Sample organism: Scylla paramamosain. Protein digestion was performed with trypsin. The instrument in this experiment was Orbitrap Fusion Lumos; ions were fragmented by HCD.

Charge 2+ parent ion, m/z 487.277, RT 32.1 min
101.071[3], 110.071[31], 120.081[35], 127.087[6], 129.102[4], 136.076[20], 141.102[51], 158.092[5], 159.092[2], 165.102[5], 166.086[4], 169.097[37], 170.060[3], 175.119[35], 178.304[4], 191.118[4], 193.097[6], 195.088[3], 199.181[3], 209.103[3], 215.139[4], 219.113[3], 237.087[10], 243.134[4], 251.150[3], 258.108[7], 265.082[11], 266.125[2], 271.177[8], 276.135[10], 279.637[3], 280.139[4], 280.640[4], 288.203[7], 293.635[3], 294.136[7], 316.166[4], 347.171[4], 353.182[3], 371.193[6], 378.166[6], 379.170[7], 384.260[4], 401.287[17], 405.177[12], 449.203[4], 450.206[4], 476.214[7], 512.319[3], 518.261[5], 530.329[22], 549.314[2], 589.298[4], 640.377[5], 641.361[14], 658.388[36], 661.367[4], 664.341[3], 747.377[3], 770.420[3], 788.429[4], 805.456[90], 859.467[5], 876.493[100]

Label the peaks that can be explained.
{"101.071": "imm(Q)", "120.081": "imm(F)", "141.102": "a2", "158.092": "y1-NH3", "169.097": "b2", "175.119": "y1", "191.118": "internal-AF-CO", "215.139": "internal-EL-CO", "219.113": "internal-AF", "243.134": "internal-EL", "258.108": "internal-QE", "271.177": "y2-NH3", "276.135": "internal-FQ", "288.203": "y2", "316.166": "b3", "347.171": "internal-AFQ", "353.182": "internal-QEL-H2O", "371.193": "internal-QEL", "384.260": "y3-NH3", "401.287": "y3", "405.177": "internal-FQE", "476.214": "internal-AFQE", "512.319": "y4-H2O", "518.261": "internal-FQEL", "530.329": "y4", "640.377": "y5-H2O", "641.361": "y5-NH3", "658.388": "y5", "788.429": "y6-NH3", "805.456": "y6", "859.467": "y7-NH3", "876.493": "y7"}

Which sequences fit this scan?
PAFQELIR
ID confidence: 99%

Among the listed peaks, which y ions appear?
y1, y2, y3, y4, y5, y6 and y7.

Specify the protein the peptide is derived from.
Tyrosinase copper-binding domain-containing protein (O3P69_004988, A0AAW0UDF1), residues 544 to 551; it is shared, with other genes numbering 1.

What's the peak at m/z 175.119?
m/z 175.119 is labelled y1, which refers to the last residue (R), charge 1+.

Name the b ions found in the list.
b2 and b3.